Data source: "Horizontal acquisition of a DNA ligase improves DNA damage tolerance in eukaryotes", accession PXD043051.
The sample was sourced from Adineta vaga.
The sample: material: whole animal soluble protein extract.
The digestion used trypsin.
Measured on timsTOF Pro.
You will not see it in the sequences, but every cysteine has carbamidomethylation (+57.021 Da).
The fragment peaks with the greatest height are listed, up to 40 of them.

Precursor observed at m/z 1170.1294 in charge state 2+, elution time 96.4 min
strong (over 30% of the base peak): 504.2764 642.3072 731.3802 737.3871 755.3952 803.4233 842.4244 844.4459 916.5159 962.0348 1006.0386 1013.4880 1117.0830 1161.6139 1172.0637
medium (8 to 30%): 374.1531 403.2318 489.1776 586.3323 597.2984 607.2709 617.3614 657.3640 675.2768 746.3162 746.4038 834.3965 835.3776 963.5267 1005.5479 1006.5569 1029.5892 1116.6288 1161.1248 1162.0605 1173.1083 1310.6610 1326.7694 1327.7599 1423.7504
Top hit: SLESPQLSGNPLSIIGELTIDR
Confidence: 99%
Other contenders: none in contention
Mods: none | Monoisotopic mass: 2338.2380 Da | Bond coverage: 14 of 21 | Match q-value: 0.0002 | Order taken from the database: S1-E3, P5-Q6, G9-N10, P11-L12, I20-R22
Fragment ions: y7 803.4233; y18 2+ 962.0348; b10 1013.4880; y4 504.2764; b8 842.4244; prec-NH3 2+ 1161.6139; b7 755.3952; y8 916.5159; b6 642.3072; b7-H2O 737.3871; y5 617.3614; y10 1116.6288; internal PQLSGN 597.2984; y9 1029.5892; prec-H2O 2+ 1161.1248; y19 2+ 1005.5479; y12 1326.7694; y6 746.4038; y3 403.2318; b14 1423.7504; b13 1310.6610